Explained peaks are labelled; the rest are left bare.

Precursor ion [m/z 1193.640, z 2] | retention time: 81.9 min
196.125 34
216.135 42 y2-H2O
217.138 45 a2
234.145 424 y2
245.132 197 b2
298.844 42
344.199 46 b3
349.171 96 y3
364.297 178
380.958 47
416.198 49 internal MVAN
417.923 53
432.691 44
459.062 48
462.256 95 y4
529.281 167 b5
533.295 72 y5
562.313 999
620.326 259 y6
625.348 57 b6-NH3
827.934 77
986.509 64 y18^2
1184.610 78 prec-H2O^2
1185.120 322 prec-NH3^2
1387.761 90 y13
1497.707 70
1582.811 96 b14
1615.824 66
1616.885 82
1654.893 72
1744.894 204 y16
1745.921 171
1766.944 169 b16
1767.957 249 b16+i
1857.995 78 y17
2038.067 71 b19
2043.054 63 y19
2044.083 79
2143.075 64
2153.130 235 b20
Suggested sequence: IMVANIEEVLQRGEALSALDSK, firm
PTMs: none
Formula: C102H176N28O35S
Calculated monoisotopic mass: 2385.2574 Da
Intensity explained: 61%
Cleavages seen: 12 of 21
Source protein: Vesicle-trafficking protein SEC22b (SEC22B, O75396)
Residues: 148-169
Taxon: Homo sapiens

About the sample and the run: The sample originates from Homo sapiens. The sample: strain: U2OS; treatment: hydroxyurea; time: 2 h; extract: His10-SUMO-2 conjugate purification (denaturing). The digesting enzyme was trypsin. Fragmentation | HCD.